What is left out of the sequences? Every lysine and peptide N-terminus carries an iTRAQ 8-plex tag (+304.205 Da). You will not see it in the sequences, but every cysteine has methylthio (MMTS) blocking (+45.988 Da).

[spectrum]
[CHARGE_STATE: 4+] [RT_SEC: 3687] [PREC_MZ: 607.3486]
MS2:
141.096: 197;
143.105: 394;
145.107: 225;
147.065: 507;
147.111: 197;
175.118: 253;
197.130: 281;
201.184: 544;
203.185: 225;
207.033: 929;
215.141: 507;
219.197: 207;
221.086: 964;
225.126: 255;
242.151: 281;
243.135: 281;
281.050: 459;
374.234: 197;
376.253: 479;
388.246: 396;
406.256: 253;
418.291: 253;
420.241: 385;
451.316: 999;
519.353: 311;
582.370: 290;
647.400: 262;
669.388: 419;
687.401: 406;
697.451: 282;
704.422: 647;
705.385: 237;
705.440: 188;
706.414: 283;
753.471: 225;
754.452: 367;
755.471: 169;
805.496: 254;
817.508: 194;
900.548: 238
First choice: TLQGLEIELQSQLSMK
Est. probability: 65%
Alternative assignments: TIQGLEIELQSQLSMK, 35%
Mass alone cannot separate the I and L versions.
Precursor neutral mass: 2425.365 Da
Annotated peaks (best match):
451.316 → y1
704.422 → b4
669.388 → y3
687.401 → b4-NH3
647.400 → b3
406.256 → b1
817.508 → b5

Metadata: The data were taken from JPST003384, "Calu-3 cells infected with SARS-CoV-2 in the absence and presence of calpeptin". Material from Homo sapiens was analysed. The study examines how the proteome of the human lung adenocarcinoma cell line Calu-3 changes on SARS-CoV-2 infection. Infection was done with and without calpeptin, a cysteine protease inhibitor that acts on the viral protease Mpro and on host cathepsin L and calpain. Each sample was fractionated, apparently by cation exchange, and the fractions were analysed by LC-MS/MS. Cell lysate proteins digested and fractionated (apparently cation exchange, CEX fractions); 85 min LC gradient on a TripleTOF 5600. Experimental condition: strain: Calu-3; material: cells. Proteins were subjected to digestion with trypsin. The mass spectrometer was TripleTOF 5600.